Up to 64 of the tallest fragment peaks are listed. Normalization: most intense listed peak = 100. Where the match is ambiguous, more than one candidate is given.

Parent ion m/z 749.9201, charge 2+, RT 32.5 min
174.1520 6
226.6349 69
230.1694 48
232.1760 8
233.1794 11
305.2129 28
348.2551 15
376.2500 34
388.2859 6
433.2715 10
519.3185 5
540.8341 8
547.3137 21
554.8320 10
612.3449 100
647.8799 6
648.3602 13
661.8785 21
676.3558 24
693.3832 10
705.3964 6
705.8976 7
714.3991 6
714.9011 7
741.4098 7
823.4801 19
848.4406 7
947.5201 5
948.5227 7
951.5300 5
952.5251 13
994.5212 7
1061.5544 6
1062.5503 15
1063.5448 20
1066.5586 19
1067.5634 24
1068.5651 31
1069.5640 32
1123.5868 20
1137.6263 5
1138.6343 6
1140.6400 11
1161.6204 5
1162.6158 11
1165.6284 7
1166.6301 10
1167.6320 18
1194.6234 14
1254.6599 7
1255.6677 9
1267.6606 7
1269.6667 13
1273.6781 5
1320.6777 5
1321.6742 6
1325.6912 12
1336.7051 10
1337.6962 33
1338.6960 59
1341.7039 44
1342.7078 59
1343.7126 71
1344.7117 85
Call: (+304.21)-AGNEK(+304.21)DVSA, secure, 99%
Formula: C51[13C]14H109N13[15N]4O22
Calculated mass: 1497.8284 Da
Error: -1.8 ppm
Explained intensity: 37%
Cleavages seen: 8 of 8
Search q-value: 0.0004
Taxon: Mus musculus
Precursor neutral mass: 1497.826 Da
Order not fixed by the main ion series: none
Matched peaks: 612.3449 b6++; 376.2500 b1+; 1069.5640 y7+ 3rd isotope; 1068.5651 y7+ 2nd isotope; 305.2129 tag ion; 676.3558 b4+; 1067.5634 y7+ isotope; 547.3137 b3+; 661.8785 b7++; 1123.5868 y8+; 823.4801 y5+; 1066.5586 y7+; 348.2551 a1+; 952.5251 y6+; 648.3602 a4+; 433.2715 b2+; 554.8320 b5++; 705.8976 b8++ isotope; 741.4098 p-NH3++; 705.3964 b8++; 519.3185 a3+

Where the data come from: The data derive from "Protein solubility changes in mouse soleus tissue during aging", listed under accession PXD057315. The sample originates from Mus musculus. The sample: run type: fraction series; material: soleus muscle; fraction: 54. The sample was digested using trypsin. Which instrument and fragmentation? Orbitrap Exploris 480 and HCD.